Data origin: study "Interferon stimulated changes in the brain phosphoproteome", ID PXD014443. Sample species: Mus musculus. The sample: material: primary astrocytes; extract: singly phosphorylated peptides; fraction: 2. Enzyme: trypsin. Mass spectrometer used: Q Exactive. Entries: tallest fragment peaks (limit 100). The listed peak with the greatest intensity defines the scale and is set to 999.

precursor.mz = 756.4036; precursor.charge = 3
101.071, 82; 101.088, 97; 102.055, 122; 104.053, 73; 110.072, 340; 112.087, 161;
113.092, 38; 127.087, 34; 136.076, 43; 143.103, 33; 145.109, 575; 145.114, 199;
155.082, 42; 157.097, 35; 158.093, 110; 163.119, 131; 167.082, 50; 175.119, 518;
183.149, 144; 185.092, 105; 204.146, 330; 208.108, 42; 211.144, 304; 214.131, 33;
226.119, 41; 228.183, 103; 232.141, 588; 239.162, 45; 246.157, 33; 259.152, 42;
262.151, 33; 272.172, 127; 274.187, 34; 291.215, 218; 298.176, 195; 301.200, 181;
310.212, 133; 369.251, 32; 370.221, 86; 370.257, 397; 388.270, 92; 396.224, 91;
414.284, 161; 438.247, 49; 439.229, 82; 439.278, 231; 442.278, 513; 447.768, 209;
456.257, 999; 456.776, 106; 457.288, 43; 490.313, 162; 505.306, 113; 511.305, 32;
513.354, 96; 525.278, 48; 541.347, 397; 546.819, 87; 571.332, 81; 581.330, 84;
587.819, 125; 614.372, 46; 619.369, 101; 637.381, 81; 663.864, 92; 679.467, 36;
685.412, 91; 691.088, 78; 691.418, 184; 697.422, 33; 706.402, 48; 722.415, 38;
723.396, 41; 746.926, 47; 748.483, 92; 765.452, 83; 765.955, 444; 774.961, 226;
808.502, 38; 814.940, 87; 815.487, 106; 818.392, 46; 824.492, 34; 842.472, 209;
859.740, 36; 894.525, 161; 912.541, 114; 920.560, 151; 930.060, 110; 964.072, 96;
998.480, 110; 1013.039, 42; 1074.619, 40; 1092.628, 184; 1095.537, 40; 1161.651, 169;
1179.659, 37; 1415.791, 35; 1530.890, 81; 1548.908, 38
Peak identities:
175.119,y1
262.151,y2
456.257,y4
232.141,b1
442.278,b3
541.347,b4
158.093,y1-NH3
438.247,y4-H2O
439.229,y4-NH3
525.278,y5-H3PO4
894.525,y7-H3PO4
447.768,y7-H3PO4^2
1092.628,y9-H3PO4
546.819,y9-H3PO4^2
814.940,y12-H3PO4^2
490.313,b7-H3PO4^2
204.146,a1
301.200,a2
414.284,a3
513.354,a4
310.212,int(PLV)
679.467,int(PLVPK[iTRAQ4plex])
818.392,int(PK[iTRAQ4plex]S[Phospho]PPS)
112.087,Imm-R-NH3
145.109,whole tag
Best hit: [iTRAQ4plex]-SPLVPK[iTRAQ4plex]S[Phospho]PTPK[iTRAQ4plex]S[Phospho]PPSR, likely; else [iTRAQ4plex]-SPLVPK[iTRAQ4plex]S[Phospho]PT[Phospho]PK[iTRAQ4plex]SPPSR, unlikely
The peaks do not settle the modification site.
From protein: Alpha-parvin (Parva, Q9EPC1) | Organism: Mus musculus | Neutral mass: 2266.189 Da